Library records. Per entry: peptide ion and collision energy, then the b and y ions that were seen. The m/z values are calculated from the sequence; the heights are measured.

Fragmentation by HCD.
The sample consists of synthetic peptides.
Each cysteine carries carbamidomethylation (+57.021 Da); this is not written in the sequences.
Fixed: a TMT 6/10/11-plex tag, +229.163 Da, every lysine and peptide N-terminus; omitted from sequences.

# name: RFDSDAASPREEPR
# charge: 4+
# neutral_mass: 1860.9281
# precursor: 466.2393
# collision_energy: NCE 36
175.119 [27] y(1) | 193.639 [6] b(1)^2 | 267.173 [1] b(2)^2 | 272.172 [100] y(2) | 324.687 [69] b(3)^2
368.203 [2] b(4)^2 | 392.209 [6] y(6)^2 | 401.214 [3] y(3) | 425.716 [43] b(5)^2 | 435.725 [6] y(7)^2
444.900 [6] b(10)^3 | 461.235 [24] b(6)^2 | 471.244 [13] y(8)^2 | 487.914 [8] b(11)^3 | 496.754 [25] b(7)^2
506.762 [35] y(9)^2 | 530.257 [10] y(4) | 530.929 [49] b(12)^3 | 540.270 [17] b(8)^2 | 564.276 [11] y(10)^2
607.792 [21] y(11)^2 | 665.305 [4] y(12)^2

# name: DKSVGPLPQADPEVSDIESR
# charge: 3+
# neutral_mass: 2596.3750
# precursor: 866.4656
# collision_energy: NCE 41
175.119 [18] y(1) | 262.151 [41] y(2) | 345.197 [13] b(1) | 351.731 [5] b(2)^2 | 391.194 [6] y(3)
395.247 [26] b(3)^2 | 444.781 [27] b(4)^2 | 473.292 [100] b(5)^2 | 504.278 [55] y(4) | 516.254 [3] y(9)^2
521.818 [43] b(6)^2 | 578.361 [47] b(7)^2 | 619.305 [5] y(5) | 626.887 [3] b(8)^2 | 690.916 [6] b(9)^2
702.455 [10] b(2) | 706.337 [12] y(6) | 726.435 [2] b(10)^2 | 783.948 [6] b(11)^2 | 789.487 [19] b(3)
805.405 [19] y(7) | 888.555 [11] b(4) | 934.448 [7] y(8) | 945.577 [22] b(5) | 1031.500 [100] y(9)
1042.630 [4] b(6) | 1146.527 [4] y(10) | 1155.714 [8] b(7) | 1217.564 [4] y(11) | 1345.623 [2] y(12)
1442.676 [6] y(13)

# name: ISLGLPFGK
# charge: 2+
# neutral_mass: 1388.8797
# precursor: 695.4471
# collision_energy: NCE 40
343.254 [32] b(1) | 376.276 [11] y(1) | 430.286 [34] b(2) | 433.297 [27] y(2) | 543.370 [19] b(3)
580.366 [10] y(3) | 600.392 [67] b(4) | 677.418 [100] y(4) | 713.476 [32] b(5) | 790.502 [7] y(5)
847.524 [17] y(6) | 957.597 [2] b(7) | 960.608 [7] y(7) | 1047.640 [16] y(8)

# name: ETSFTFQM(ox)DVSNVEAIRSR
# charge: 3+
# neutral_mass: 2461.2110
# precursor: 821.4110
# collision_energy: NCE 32
175.119 [16] y(1) | 262.151 [9] y(2) | 301.690 [36] y(5)^2 | 359.213 [21] b(1) | 366.212 [4] y(6)^2
415.746 [7] y(7)^2 | 418.252 [4] y(3) | 460.260 [8] b(2) | 472.767 [12] y(8)^2 | 516.283 [11] y(9)^2
547.292 [6] b(3) | 565.817 [100] y(10)^2 | 623.331 [8] y(11)^2 | 694.361 [21] b(4) | 731.416 [12] y(6)
795.409 [56] b(5) | 942.477 [19] b(6) | 944.527 [8] y(8) | 1031.559 [10] y(9) | 1052.510 [8] y(18)^2
1070.536 [14] b(7) | 1332.598 [9] b(9)

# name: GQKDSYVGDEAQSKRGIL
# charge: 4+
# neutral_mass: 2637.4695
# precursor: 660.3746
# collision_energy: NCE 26
132.102 [1] y(1) | 287.192 [2] b(1) | 386.758 [7] b(3)^2 | 408.287 [1] y(5)^2 | 415.250 [1] b(2)
444.271 [100] b(4)^2 | 451.803 [3] y(6)^2 | 487.787 [6] b(5)^2 | 515.832 [1] y(7)^2 | 551.351 [57] y(8)^2
569.319 [17] b(6)^2 | 615.872 [96] y(9)^2 | 618.853 [19] b(7)^2 | 622.997 [3] y(15)^3 | 647.364 [7] b(8)^2
673.385 [2] y(10)^2 | 701.896 [9] y(11)^2 | 704.877 [75] b(9)^2 | 727.730 [4] b(14)^3 | 742.083 [4] y(16)^3
751.430 [7] y(12)^2 | 769.399 [30] b(10)^2 | 784.769 [3] y(17)^3 | 804.917 [4] b(11)^2 | 832.962 [4] y(13)^2
868.946 [2] b(12)^2 | 876.478 [28] y(14)^2

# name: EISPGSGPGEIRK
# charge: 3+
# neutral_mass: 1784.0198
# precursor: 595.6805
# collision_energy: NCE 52
266.692 [1] y(2)^2 | 323.234 [7] y(3)^2 | 359.213 [100] b(1) | 376.276 [41] y(1) | 472.297 [37] b(2)
559.329 [42] b(3) | 565.330 [2] y(9)^2 | 613.856 [6] y(10)^2 | 645.461 [6] y(3) | 656.382 [1] b(4)
657.372 [2] y(11)^2 | 713.403 [8] b(5) | 800.435 [5] b(6) | 857.457 [6] b(7) | 928.578 [2] y(6)
985.599 [2] y(7) | 1129.653 [2] y(9) | 1226.705 [4] y(10)

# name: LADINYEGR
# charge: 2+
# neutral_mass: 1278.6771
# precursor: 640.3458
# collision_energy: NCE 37
175.119 [29] y(1) | 232.140 [70] y(2) | 343.254 [29] b(1) | 361.183 [5] y(3) | 414.291 [15] b(2)
524.246 [8] y(4) | 529.318 [100] b(3) | 638.289 [8] y(5) | 642.402 [27] b(4) | 751.373 [79] y(6)
756.445 [60] b(5) | 866.400 [12] y(7) | 919.509 [16] b(6) | 937.437 [29] y(8) | 1048.551 [14] b(7)

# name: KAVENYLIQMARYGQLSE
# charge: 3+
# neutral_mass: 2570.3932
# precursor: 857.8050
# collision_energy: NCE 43
148.060 [9] y(1) | 235.092 [10] y(2) | 294.218 [10] b(1)^2 | 329.736 [21] b(2)^2 | 379.270 [16] b(3)^2
443.792 [49] b(4)^2 | 500.813 [100] b(5)^2 | 582.345 [43] b(6)^2 | 587.428 [16] b(1) | 638.887 [23] b(7)^2
658.465 [7] b(2) | 695.429 [5] b(8)^2 | 757.534 [5] b(3) | 759.458 [5] b(9)^2 | 852.421 [3] y(7)
886.576 [7] b(4) | 923.458 [6] y(8) | 1000.619 [14] b(5) | 1054.499 [9] y(9) | 1163.682 [4] b(6)
1182.557 [10] y(10) | 1276.767 [3] b(7) | 1295.641 [12] y(11) | 1408.725 [3] y(12)

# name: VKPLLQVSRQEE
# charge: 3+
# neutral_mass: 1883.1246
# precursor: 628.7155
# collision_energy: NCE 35
148.060 [12] y(1) | 277.103 [3] y(2) | 329.239 [29] b(1) | 343.752 [85] b(2)^2 | 392.278 [8] b(3)^2
405.162 [5] y(3) | 448.820 [61] b(4)^2 | 505.362 [60] b(5)^2 | 561.263 [4] y(4) | 569.392 [100] b(6)^2
599.825 [4] y(10)^2 | 618.926 [48] b(7)^2 | 648.295 [25] y(5) | 662.442 [26] b(8)^2 | 686.497 [12] b(2)
740.492 [12] b(9)^2 | 747.363 [27] y(6) | 778.454 [48] y(11)^2 | 875.422 [31] y(7) | 988.506 [20] y(8)
1101.590 [4] y(9) | 1198.643 [32] y(10)

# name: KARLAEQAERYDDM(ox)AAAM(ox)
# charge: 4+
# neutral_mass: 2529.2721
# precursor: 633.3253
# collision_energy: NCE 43
166.053 [72] y(1) | 237.090 [29] y(2) | 308.127 [1] y(3) | 376.582 [2] b(6)^3 | 407.787 [5] b(3)^2
419.268 [3] b(7)^3 | 442.947 [2] b(8)^3 | 485.961 [2] b(9)^3 | 537.995 [5] b(10)^3 | 564.369 [8] b(6)^2
592.349 [2] b(11)^3 | 628.398 [5] b(7)^2 | 630.691 [27] b(12)^3 | 663.917 [4] b(8)^2 | 669.034 [100] b(13)^3
718.046 [5] b(14)^3 | 728.438 [11] b(9)^2 | 741.725 [2] b(15)^3 | 888.020 [1] b(11)^2 | 945.534 [2] b(12)^2
1003.047 [3] b(13)^2

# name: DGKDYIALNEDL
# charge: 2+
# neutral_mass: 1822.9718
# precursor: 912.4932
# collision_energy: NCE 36
132.102 [4] y(1) | 247.129 [4] y(2) | 345.197 [16] b(1) | 402.219 [1] b(2) | 490.214 [1] y(4)
575.829 [67] b(6)^2 | 611.348 [100] b(7)^2 | 667.890 [29] b(8)^2 | 724.911 [30] b(9)^2 | 759.477 [2] b(3)
789.432 [11] b(10)^2 | 846.946 [21] b(11)^2 | 874.503 [16] b(4) | 1037.567 [10] b(5) | 1150.651 [9] b(6)
1221.688 [8] b(7) | 1334.772 [3] b(8) | 1448.815 [1] b(9) | 1479.789 [1] y(11)

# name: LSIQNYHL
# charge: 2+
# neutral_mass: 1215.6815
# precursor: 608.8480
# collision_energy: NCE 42
132.102 [2] y(1) | 269.161 [81] y(2) | 343.254 [45] b(1) | 430.286 [100] b(2) | 432.224 [4] y(3)
543.370 [83] b(3) | 546.267 [2] y(4) | 671.429 [96] b(4) | 785.472 [99] b(5) | 948.535 [10] b(6)

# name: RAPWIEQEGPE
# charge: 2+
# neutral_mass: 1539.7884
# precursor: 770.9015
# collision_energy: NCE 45
148.060 [10] y(1) | 245.113 [100] y(2) | 302.135 [18] y(3) | 386.271 [35] b(1) | 427.266 [17] b(5)^2
457.308 [10] b(2) | 491.787 [45] b(6)^2 | 554.361 [2] b(3) | 555.817 [24] b(7)^2 | 620.338 [8] b(8)^2
648.849 [6] b(9)^2 | 697.375 [2] b(10)^2 | 740.440 [20] b(4) | 853.525 [8] b(5) | 982.567 [18] b(6)
1110.626 [5] b(7) | 1239.668 [6] b(8) | 1296.690 [3] b(9)